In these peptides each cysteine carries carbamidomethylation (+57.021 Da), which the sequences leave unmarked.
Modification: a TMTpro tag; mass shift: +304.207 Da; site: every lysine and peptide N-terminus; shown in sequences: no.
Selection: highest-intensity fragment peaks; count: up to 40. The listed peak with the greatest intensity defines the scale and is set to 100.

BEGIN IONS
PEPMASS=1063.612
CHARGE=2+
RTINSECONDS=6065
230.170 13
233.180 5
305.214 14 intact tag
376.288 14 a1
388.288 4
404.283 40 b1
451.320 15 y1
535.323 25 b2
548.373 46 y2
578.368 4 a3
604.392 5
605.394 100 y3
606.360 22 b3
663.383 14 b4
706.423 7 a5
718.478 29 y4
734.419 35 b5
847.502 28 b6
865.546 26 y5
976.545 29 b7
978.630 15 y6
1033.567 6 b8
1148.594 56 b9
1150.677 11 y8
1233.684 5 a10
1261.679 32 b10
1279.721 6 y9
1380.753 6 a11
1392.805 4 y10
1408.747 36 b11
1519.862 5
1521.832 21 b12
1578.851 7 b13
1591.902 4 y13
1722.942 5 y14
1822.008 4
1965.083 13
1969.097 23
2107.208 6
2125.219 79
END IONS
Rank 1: VMAGALEGDIFIGPK (possible); else VMAGALEGDLFIGPK (possible)
These differ only by I and L, which have the same mass.
Observed mass: 2125.209 Da

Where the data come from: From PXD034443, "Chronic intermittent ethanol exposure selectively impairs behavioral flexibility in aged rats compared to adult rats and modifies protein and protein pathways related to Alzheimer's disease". Sampled organism(s): Rattus norvegicus. Sample conditions: material: hippocampus; time: young adult (8 weeks old at start); tmt mix: ethanol gavage and water gavage rats; fraction: 8. enzyme=trypsin. Which instrument? Q Exactive HF.